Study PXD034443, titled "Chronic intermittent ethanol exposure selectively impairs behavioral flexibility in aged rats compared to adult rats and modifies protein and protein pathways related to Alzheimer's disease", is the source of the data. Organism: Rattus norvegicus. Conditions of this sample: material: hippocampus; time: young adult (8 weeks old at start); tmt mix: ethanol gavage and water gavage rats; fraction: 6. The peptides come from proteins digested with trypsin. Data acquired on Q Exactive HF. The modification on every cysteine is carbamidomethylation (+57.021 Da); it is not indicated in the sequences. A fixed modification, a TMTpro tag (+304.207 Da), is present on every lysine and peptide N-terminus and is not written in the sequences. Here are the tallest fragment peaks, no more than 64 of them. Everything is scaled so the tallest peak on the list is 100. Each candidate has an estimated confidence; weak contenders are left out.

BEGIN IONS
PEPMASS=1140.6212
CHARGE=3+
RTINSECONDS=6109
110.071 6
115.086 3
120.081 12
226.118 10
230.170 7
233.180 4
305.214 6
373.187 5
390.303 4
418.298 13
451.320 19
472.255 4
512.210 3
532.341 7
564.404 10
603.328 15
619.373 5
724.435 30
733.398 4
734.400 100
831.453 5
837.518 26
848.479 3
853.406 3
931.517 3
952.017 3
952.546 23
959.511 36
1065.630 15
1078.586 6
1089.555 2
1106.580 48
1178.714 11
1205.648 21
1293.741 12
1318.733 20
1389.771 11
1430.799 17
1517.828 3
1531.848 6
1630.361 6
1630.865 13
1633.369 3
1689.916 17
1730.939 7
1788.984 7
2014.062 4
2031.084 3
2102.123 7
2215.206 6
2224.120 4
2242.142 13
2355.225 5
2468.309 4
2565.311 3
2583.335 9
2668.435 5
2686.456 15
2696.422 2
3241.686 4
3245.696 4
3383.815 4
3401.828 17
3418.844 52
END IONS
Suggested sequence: LNSDPQFVLAQNVGTTHDLLDICLK
ID confidence: 99%
Could also be: none
Modifications: only the fixed ones
Chemical formula: C139[13C]14H249N35[15N]4O46S
Calculated mass: 3418.8416 Da
Bond coverage: 23 of 24
Source protein: Bleomycin hydrolase (Blmh, P70645)
Location: 18-42
Protein's organism: Rattus norvegicus
Peaks accounted for:
110.071  immonium H
120.081  immonium F
226.118  internal-PQ
305.214  whole tag
373.187  internal-PQF
390.303  a1+
418.298  b1+
451.320  y1+
472.255  internal-PQFV
532.341  b2+
564.404  y2+
619.373  b3+
724.435  y3+
734.400  b4+
831.453  b5+
837.518  y4+
931.517  a6+
952.017  y14++
952.546  y5+
959.511  b6+
1065.630  y6+
1078.586  a7+
1089.555  b7-NH3+
1106.580  b7+
1178.714  y7+
1205.648  b8+
1293.741  y8+
1318.733  b9+
1389.771  b10+
1430.799  y9+
1517.828  b11+
1531.848  y10+
1689.916  y12+
1730.939  b13+
1788.984  y13+
2014.062  y15-NH3+
2031.084  y15+
2102.123  y16+
2215.206  y17+
2224.120  b18-H2O+
2242.142  b18+
2355.225  b19+
2468.309  b20+
2565.311  b21-H2O+
2583.335  b21+
2668.435  y21-H2O+
2686.456  y21+
2696.422  b22+